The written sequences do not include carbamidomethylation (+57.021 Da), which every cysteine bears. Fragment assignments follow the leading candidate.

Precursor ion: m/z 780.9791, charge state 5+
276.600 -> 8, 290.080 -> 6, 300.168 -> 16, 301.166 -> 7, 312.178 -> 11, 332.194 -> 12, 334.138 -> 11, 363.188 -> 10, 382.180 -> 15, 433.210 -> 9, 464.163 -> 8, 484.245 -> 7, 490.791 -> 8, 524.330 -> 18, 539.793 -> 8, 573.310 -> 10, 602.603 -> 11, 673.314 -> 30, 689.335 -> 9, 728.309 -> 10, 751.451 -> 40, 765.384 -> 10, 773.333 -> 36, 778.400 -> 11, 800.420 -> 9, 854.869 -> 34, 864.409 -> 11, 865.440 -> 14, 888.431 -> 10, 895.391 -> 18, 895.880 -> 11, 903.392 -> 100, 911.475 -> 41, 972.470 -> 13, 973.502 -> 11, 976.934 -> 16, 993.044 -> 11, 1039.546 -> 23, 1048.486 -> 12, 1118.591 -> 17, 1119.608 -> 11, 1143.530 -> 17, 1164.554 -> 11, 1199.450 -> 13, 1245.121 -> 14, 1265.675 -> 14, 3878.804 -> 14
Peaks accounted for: 363.188 y3 +SEK, 673.314 y5 +FY, 972.470 y8 +GNK, 1143.530 y10 +GN, 773.333 y14^2+, 854.869 y15^2+ +Y, 903.392 y16^2+ +P, 602.603 y16^3+, 976.934 y17^2+ +F, 332.194 b3 +AFI, 1164.554 b10, 1039.546 b18-H2O^2+, 300.168 int LW, 334.138 int AFD
Plausible peptides:
- AFIQ[Deamidated]LWAFDAVKGKCVLFPYGGCQGNGNKFYSEK	favoured, 80%
- AFIQLWAFDAVKGKCVLFPYGGCQGNGNKFYSEK with an M+1 precursor	outside chance, 10%
A deamidated peptide is hard to tell from a heavier isotope of the unmodified one.
Source protein: Protein AMBP (AMBP, P02760)
Position in protein: 298-331

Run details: Source species: Homo sapiens. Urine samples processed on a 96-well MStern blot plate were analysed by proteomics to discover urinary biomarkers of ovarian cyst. Recorded for this sample: material: urine; method: MStern blot, Q Exactive, 75 min gradient, DDA. Digested with trypsin. Fragmentation used: HCD.